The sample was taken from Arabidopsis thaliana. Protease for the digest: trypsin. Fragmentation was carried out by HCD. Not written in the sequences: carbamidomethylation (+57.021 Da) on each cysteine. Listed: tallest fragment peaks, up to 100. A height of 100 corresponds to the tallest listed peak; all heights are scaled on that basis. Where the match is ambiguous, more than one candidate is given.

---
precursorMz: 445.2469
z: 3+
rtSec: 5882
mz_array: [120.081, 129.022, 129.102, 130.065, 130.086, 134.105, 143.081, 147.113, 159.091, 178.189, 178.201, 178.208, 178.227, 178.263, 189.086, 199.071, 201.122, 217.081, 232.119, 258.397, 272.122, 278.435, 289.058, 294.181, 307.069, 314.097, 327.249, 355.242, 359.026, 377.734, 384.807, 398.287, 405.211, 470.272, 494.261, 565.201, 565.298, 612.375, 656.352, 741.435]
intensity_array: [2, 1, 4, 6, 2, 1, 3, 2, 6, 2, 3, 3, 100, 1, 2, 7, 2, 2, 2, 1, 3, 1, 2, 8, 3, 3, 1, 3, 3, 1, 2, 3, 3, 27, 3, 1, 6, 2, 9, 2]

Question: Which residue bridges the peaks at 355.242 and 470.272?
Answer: The residue matching the gap of 115.030 is aspartate (D), residue mass 115.027.

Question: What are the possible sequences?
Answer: RVVDWLAAEFK
Reliability: 0.99

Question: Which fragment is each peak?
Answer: b2-NH3²⁺ (120.081); y1-H2O (129.102); y1-NH3 (130.086); y1 (147.113); Imm-W (159.091); internal AAE (272.122); y2 (294.181); a3 (327.249); b3 (355.242); y3-H2O (405.211); b4 (470.272); y4 (494.261); y5 (565.298); b5 (656.352)

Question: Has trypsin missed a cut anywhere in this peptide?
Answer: 1, after R1.

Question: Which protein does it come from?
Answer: Heat shock 70 kDa protein 6, chloroplastic (HSP70-6, Q9STW6), residues 306 to 316 (not unique: other genes encoding it, 1).

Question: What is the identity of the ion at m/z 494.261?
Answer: The ion observed at m/z 494.261 is y4. It represents the last 4 residues (AEFK), charge 1+.